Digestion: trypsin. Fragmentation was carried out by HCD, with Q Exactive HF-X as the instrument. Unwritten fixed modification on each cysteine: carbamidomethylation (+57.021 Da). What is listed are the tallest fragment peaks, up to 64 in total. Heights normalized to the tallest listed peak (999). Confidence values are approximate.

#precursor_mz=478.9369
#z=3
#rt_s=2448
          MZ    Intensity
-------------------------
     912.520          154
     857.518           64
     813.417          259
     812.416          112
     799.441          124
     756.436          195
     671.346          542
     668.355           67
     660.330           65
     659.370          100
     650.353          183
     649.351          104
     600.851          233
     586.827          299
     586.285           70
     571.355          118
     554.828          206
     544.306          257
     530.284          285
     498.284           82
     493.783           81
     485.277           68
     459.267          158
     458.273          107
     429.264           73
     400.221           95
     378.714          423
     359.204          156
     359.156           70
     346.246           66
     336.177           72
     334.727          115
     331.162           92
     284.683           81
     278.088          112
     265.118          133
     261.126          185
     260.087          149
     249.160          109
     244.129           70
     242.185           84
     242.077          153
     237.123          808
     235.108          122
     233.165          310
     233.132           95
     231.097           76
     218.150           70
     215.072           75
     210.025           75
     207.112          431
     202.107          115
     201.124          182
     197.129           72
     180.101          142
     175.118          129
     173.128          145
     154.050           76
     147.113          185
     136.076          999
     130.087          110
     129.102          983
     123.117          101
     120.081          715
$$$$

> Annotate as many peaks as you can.
y1 at 175.12; y3 at 359.20; y4 at 458.27; y5 at 571.36; y8 at 857.52; y8++ at 429.26; y9++ at 493.78; y10++ at 544.31; y11++ at 600.85; b2 at 235.11; y9-NH3++ at 485.28; b10-NH3++ at 530.28; a2 at 207.11; Y immonium at 136.08

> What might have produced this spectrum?
AYITETGKIVPSR
Assignment confidence: almost certain, 99%

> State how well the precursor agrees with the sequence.
Calculated m/z 478.9366 implies an error of +0.7 ppm.